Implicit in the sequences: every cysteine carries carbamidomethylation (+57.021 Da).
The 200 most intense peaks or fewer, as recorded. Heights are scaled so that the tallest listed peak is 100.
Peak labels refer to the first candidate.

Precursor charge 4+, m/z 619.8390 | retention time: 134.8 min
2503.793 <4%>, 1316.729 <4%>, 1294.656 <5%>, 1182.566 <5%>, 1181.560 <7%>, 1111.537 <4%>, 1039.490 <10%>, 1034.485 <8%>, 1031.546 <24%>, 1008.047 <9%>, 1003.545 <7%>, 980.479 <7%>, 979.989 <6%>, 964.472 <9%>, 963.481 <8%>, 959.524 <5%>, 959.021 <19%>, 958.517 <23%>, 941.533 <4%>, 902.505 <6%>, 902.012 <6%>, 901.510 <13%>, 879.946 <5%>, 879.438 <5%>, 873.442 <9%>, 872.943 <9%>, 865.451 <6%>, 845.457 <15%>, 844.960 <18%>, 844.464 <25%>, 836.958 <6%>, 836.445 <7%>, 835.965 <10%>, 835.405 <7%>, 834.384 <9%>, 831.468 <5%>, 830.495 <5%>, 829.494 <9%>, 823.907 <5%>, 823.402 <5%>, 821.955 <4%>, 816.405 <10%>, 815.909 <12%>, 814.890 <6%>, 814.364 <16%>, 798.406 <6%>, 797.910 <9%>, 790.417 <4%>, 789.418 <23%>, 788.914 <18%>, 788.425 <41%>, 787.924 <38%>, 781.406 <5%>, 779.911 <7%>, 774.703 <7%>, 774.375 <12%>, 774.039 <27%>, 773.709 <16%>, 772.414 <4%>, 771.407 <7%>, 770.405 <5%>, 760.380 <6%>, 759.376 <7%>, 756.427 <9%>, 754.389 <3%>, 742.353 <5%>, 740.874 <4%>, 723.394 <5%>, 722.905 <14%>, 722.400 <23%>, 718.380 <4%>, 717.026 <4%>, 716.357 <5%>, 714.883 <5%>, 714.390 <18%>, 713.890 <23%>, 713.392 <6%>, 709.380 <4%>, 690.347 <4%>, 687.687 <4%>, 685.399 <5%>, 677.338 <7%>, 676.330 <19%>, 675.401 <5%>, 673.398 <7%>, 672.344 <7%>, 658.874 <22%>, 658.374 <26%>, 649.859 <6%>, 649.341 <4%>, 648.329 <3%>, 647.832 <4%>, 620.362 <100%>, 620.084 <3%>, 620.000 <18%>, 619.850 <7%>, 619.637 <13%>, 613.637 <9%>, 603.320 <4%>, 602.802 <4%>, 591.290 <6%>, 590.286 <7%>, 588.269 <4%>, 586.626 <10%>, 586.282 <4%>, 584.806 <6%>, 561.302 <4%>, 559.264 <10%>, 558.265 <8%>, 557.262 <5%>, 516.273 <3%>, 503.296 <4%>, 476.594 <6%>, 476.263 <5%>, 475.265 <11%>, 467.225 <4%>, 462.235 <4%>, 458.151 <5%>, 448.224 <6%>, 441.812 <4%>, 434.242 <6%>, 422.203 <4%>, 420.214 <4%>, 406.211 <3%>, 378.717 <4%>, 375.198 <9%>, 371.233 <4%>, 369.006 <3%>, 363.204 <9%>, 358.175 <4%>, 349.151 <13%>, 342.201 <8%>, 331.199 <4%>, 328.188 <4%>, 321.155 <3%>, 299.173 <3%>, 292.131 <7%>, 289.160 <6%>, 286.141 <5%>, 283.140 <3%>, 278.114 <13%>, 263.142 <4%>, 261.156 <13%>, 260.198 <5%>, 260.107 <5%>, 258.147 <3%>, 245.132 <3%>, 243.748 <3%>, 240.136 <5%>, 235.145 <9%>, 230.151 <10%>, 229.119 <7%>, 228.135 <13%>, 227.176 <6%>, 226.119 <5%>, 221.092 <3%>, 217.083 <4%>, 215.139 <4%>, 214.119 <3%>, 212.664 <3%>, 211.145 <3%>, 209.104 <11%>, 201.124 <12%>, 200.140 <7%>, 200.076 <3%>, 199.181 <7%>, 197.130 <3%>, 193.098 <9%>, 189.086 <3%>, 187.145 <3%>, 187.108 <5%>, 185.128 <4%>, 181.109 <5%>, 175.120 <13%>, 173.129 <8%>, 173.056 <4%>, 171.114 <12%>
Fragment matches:
y2: 261.156
y3: 375.198
y4: 503.296
y6: 673.398
y8: 829.494
y13^2: 658.374
y14^2: 722.400
y15^2: 787.924
y16^2: 844.464
y18^2: 958.517
y19^2: 1008.047
y23^3: 788.425
b2: 171.114
b3: 228.135
b5: 462.235
b6: 561.302
b7: 676.330
b8: 789.418
y3-NH3: 358.175
y13-NH3^2: 649.859
y14-H2O^2: 713.392
y14-NH3^2: 713.890
y16-NH3^2: 835.965
b8-H2O: 771.407
b16-NH3^2: 815.909
a3: 200.140
a5: 434.242
int(GVG): 214.119
int(GGY): 278.114
int(AVD): 286.141
int(GYA): 292.131
int(VDL): 328.188
int(DLL): 342.201
int(GGYA): 349.151
y13^2 13C: 658.874
b7 13C: 677.338
y14-NH3^2 13C: 714.390
y14^2 13C: 722.905
b8-H2O 13C: 772.414
b8 13C: 790.417
b16-NH3^2 13C: 816.405
y8 13C: 830.495
y16^2 13C: 844.960
y16^2 13C2: 845.457
y18^2 13C: 959.021
y18^2 13C2: 959.524
Candidates, best first:
1. LGGYAVDLLMQGETAKGVGIKNNK (99%)
Modifications: none
Chemical formula: C108H182N30O34S
Theoretical neutral mass: 2475.3155 Da
Explained intensity: 38%
Cleavages seen: 15 of 23
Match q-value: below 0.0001
Source protein: ATP-dependent 6-phosphofructokinase (pfkA, P65694)
Location: 269-292
Measured neutral mass: 2475.327 Da

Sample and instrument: Origin (species): Staphylococcus aureus. Recorded for this sample: material: cytoplasmic proteins; method: label-free nanoLC-MS/MS. Cleaved with trypsin.